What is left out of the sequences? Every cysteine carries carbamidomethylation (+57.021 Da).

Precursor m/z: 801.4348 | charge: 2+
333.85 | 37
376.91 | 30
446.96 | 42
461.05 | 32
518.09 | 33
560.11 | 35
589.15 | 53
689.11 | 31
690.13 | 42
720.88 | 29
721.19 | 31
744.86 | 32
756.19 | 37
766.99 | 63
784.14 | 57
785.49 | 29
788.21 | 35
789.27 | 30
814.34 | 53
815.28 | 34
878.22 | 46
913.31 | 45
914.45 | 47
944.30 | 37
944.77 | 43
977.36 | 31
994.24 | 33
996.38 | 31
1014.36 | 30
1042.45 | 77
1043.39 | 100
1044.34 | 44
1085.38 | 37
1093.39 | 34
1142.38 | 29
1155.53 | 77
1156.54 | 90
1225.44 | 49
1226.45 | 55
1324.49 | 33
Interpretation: DM(+15.99)ALLEVNPLIVMK 0.99
Mods: oxidation on M2 | Matched intensity: 33% | Bonds covered: 7 of 13 | Order not shown by the fragments: D1-A3, N8-I11, M13-K14
Ions assigned: 1155.53 (y10); 1042.45 (y9); 814.34 (y7); 1225.44 (b11); 913.31 (y8); 446.96 (b4); 333.85 (b3); 788.21 (b7); 560.11 (b5); 815.28 (y7 isotope); 1324.49 (b12); 689.11 (b6); 376.91 (y3)

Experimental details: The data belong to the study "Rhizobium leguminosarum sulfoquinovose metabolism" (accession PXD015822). The sample was taken from Rhizobium cf. leguminosarum. Recorded for this sample: material: whole cell lysate; treatment: sulfoquinovose. The peptides come from proteins digested with trypsin. The instrument was LTQ Orbitrap Elite, and the fragmentation method was CID. Fragment tolerance: 0.5 m/z.